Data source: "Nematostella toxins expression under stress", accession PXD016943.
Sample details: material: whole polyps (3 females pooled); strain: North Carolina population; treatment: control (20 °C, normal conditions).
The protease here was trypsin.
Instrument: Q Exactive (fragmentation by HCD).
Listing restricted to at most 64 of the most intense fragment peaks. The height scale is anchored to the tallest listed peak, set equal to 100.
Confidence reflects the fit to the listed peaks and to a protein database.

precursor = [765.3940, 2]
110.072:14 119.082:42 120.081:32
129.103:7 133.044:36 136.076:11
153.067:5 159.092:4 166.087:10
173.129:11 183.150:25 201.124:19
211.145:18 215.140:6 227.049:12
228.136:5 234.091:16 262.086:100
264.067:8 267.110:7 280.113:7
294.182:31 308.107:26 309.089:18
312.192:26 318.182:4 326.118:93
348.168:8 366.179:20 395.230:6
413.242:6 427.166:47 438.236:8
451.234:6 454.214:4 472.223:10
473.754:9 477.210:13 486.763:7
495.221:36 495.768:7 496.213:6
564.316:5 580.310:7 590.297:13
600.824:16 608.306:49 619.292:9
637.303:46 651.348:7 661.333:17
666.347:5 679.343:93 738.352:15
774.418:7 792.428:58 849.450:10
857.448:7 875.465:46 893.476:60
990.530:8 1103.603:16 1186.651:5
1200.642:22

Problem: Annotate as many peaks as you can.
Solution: 166.087 [y1], 326.118 [y2], 427.166 [y3], 637.303 [y5], 738.352 [y6], 366.179 [b3], 495.221 [b4], 608.306 [b5], 679.343 [b6], 792.428 [b7], 893.476 [b8], 990.530 [b9], 495.768 [b9^2+], 308.107 [y2-18], 619.292 [y5-18], 348.168 [b3-18], 477.210 [b4-18], 590.297 [b5-18], 661.333 [b6-18], 774.418 [b7-18], 875.465 [b8-18], 438.236 [b8-18^2+], 486.763 [b9-18^2+], 1186.651 [b11-18], 201.124 [a2], 580.310 [a5], 651.348 [a6], 183.150 [int PI-28], 211.145 [int PI], 215.140 [int IT], 234.091 [int TC[+57.0215]-28], 262.086 [int TC[+57.0215]], 267.110 [int HE], 294.182 [int ITP-18], 312.192 [int ITP], 413.242 [int TPIT], 451.234 [int HELA], 472.223 [int PITC[+57.0215]], 110.072 [imm H], 120.081 [imm F], 133.044 [imm C(cam)]

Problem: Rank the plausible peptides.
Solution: EVHELAITPITC[+57.0215]F (confident, 99%)

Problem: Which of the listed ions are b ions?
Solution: b3, b4, b5, b6, b7, b8 and b9.

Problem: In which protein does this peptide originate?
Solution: Actin-related protein 2/3 complex subunit (NEMVEDRAFT_v1g236117, A7SZA7), residues 5 to 17.

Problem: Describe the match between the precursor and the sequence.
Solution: Compared with the calculated m/z (765.3871), the error amounts to +9.1 ppm.